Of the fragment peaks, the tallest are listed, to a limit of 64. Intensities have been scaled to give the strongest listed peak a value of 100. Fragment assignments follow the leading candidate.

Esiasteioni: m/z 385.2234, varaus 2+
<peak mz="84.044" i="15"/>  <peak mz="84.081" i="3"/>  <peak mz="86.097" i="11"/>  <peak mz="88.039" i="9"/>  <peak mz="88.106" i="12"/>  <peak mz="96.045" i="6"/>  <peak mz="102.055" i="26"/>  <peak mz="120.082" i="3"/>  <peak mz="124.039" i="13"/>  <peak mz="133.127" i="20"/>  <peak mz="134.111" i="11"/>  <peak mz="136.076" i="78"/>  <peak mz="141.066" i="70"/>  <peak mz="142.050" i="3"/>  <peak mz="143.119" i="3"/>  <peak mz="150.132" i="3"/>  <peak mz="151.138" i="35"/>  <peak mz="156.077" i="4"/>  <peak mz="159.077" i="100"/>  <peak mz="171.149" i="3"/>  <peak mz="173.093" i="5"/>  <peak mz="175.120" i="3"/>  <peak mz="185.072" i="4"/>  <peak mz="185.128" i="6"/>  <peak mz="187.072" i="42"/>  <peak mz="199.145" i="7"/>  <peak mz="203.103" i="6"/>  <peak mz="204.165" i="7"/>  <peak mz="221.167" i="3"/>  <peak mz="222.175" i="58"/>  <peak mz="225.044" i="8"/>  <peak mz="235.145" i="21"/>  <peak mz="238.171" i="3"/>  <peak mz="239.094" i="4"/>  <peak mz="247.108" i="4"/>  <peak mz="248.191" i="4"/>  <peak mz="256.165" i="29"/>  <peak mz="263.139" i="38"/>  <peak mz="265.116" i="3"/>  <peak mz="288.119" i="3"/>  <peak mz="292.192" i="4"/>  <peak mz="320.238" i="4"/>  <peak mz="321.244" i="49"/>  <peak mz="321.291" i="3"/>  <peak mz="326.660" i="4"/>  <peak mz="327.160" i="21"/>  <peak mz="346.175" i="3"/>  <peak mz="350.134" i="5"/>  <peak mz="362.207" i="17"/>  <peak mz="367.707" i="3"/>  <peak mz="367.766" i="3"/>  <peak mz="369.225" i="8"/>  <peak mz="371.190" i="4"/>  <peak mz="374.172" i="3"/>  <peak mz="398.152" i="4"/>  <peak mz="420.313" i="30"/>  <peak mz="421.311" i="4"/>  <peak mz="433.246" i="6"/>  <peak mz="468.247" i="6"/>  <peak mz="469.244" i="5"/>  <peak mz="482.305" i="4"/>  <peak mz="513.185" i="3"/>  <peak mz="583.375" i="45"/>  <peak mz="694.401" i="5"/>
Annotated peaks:
151.138 y1 +K(+4)
222.175 y2 +A
321.244 y3 +V
420.313 y4 +V
583.375 y5 +Y
292.192 y5++
187.072 b2 +GE
350.134 b3 +Y
133.127 y1-H2O
134.111 y1-NH3
204.165 y2-H2O
159.077 a2
171.149 internal VV-CO
199.145 internal VV
235.145 internal YV-CO
263.139 internal YV
362.207 internal YVV
433.246 internal YVVA
84.044 imm E-H2O
102.055 imm E
136.076 imm Y
Interpretation: GEYVVAK(+4) (confidence 0.99)
Mods: a SILAC label on K7
Precursor mass error: +0.4 ppm
Share of listed intensity explained: 66%
Bonds covered: 5 of 6
Protein match: NADH dehydrogenase [ubiquinone] iron-sulfur protein 7, mitochondrial (NDUFS7, O75251)
Position in protein: 60-66
Protein's organism: Homo sapiens
Measured neutral mass: 768.432 Da
Stretches of unproven order: G1-E2

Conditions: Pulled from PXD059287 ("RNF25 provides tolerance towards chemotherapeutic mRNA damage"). Organism of origin: Homo sapiens. Recorded for this sample: strain: HAP1; material: cells; dose: 5 µM; time: 4 hours; extract: diGly (ubiquitin remnant) peptide enrichment. Digestion of the proteins employed trypsin. These are HCD spectra acquired on Q Exactive Plus.